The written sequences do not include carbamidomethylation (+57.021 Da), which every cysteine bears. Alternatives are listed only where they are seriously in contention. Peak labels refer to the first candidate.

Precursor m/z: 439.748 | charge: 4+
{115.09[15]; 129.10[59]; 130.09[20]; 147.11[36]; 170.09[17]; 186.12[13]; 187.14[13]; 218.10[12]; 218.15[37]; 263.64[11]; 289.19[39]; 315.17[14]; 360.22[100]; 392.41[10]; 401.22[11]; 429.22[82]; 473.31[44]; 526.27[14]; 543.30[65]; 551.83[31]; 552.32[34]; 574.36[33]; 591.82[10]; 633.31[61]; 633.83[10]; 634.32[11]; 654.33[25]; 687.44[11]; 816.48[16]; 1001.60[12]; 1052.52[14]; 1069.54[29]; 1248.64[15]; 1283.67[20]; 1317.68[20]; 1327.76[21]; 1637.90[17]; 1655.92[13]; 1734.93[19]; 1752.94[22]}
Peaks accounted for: y1+ = 147.11, y2+ = 218.15, y3+ = 289.19, y4+ = 360.22, y5+ = 473.31, y6+ = 574.36, y7+ = 687.44, y8+ = 816.48, y10+ = 1001.60, y11++ = 551.83, y13+ = 1327.76, b3+ = 315.17, b4+ = 429.22, b5+ = 526.27, b5++ = 263.64, b6+ = 654.33, b10+ = 1069.54, b11++ = 591.82, b12+ = 1283.67, y1-H2O+ = 129.10, y1-NH3+ = 130.09, y16-NH3+ = 1637.90, a4+ = 401.22, internal GK = 186.12
Sequence: TGRNPQTGKEITIAAAK (firm)
Molecular formula: C74H130N24O25
Bonds covered: 13 of 16
Species: Escherichia coli
Neutral mass: 1754.963 Da

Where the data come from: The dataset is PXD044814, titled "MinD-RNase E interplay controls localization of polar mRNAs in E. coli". Taxon: Escherichia coli. Recorded for this sample: strain: chi1488 (minicell-producing); material: minicells (cell poles); extract: anti-GFP pull-down of MS2-GFP-bound RNA, on-bead tryptic digest. The proteins had been digested by trypsin. MS used: Q Exactive Plus. The software merged each recognised isotope cluster into one peak at charge 1.